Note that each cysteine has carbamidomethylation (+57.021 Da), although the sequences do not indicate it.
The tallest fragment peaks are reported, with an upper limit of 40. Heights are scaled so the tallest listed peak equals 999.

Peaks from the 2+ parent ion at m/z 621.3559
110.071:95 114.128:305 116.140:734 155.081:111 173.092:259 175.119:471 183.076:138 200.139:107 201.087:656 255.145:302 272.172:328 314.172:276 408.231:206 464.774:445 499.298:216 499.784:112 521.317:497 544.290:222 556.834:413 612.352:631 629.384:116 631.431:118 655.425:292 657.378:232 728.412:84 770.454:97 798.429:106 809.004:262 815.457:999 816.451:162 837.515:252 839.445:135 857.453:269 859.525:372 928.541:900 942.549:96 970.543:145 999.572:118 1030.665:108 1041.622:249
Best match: EAIICK(me2)NIPR
Confidence: 0.90
Formula: C54H96N16O15S; Precursor mass error: +0.9 ppm; Bond coverage: 9 of 9; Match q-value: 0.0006; Protein match: Isocitrate dehydrogenase [NADP] cytoplasmic (Idh1, O88844); Position in protein: 110-119; Species: Mus musculus; Neutral mass: 1240.697 Da
Peak annotations: 173.092: a2 | 175.119: y1 | 183.076: b2-H2O | 201.087: b2 | 255.145: y2-NH3 | 272.172: y2 | 314.172: b3 | 408.231: y6++ | 464.774: y7++ | 499.298: y4 | 521.317: y8++ | 544.290: int. ICK(me2)N | 556.834: y9++ | 612.352: precursor-H2O++ | 655.425: y5 | 798.429: y6-NH3 | 815.457: y6 | 839.445: b7-H2O | 857.453: b7 | 928.541: y7 | 942.549: a8 | 970.543: b8 | 1041.622: y8

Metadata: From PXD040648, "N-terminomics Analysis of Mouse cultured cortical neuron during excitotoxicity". Source organism: Mus musculus. The study asks which neuronal proteins are proteolytically processed during glutamate-induced excitotoxicity, using N-terminomics (TAILS) on cultured mouse cortical neurons. Untreated neurons and neurons treated with 100 µM glutamate, with or without 20 µM calpeptin, for 30 or 240 min were differentially dimethyl-labelled and combined 1:1, in three biological replicates. These runs appear to be fractions of a calpeptin plus glutamate, 240 min, replicate 3 mix. Protease for the digest: trypsin. Spectra were acquired by HCD fragmentation; the instrument was LTQ Orbitrap.